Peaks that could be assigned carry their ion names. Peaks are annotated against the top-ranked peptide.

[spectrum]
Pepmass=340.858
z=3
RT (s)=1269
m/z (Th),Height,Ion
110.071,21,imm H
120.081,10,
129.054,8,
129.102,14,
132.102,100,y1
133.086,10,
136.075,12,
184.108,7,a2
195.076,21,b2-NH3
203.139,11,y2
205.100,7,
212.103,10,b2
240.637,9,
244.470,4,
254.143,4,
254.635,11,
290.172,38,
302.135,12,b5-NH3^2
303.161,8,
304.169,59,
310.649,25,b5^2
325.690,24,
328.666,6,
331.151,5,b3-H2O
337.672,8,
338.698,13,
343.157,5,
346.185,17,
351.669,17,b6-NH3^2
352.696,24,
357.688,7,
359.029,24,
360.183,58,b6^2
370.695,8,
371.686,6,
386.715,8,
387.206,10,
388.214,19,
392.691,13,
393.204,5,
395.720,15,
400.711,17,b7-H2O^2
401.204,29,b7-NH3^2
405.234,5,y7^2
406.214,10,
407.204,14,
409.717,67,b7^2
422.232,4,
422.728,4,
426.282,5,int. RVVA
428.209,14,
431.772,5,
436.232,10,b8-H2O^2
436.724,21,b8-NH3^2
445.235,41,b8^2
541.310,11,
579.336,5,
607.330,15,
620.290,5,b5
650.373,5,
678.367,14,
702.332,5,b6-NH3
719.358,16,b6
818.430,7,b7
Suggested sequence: NPHDRVVAL
Confidence: confident, 99%
Elemental formula: C44H73N15O13; Intensity explained: 51%; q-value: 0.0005; Precursor neutral mass: 1019.552 Da; Residues the ladder does not order: N1-P2, H3-R5

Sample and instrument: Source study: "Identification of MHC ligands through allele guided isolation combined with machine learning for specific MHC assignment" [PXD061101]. The material is from Homo sapiens. Recorded for this sample: strain: LP-1; material: cell line MHC class I immunopeptides; extract: 35% acetonitrile C18 elution. Measurement was carried out with no protease digestion. Tandem mass spectra were obtained on Q Exactive by means of HCD fragmentation.